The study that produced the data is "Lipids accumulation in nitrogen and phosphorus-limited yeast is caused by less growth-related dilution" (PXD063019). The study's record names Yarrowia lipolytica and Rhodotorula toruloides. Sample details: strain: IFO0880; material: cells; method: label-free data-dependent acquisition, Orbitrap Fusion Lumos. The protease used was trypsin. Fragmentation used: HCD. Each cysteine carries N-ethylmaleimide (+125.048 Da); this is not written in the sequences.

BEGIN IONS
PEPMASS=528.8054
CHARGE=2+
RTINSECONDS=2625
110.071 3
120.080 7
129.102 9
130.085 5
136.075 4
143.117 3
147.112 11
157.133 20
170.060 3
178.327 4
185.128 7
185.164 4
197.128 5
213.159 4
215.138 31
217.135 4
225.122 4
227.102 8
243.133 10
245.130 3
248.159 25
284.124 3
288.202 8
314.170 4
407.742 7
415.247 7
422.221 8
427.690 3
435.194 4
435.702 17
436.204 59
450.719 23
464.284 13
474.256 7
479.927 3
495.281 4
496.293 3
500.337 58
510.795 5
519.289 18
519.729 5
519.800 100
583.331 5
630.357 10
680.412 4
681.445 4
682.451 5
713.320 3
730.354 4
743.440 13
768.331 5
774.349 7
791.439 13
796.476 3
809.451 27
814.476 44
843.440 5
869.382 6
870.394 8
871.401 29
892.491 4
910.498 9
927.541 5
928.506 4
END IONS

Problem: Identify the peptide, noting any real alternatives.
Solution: ELAIRPETK
Assignment confidence: almost certain, 99%

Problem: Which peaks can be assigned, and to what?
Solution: 129.102 (y1-H2O+), 130.085 (y1-NH3+), 147.112 (y1+), 157.133 (internal-LA-CO), 185.128 (internal-LA), 215.138 (a2+), 225.122 (b2-H2O+), 227.102 (internal-PE), 243.133 (b2+), 248.159 (y2+), 314.170 (b3+), 407.742 (y7++), 464.284 (y8++), 474.256 (y4+), 519.800 (precursor-H2O++), 630.357 (y5+), 680.412 (b6+), 743.440 (y6+), 791.439 (b7-H2O+), 809.451 (b7+), 814.476 (y7+), 892.491 (b8-H2O+), 910.498 (b8+)

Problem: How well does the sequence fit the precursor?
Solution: The theoretical m/z is 528.8060, which gives an error of -1.2 ppm.

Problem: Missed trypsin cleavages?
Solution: The peptide contains none.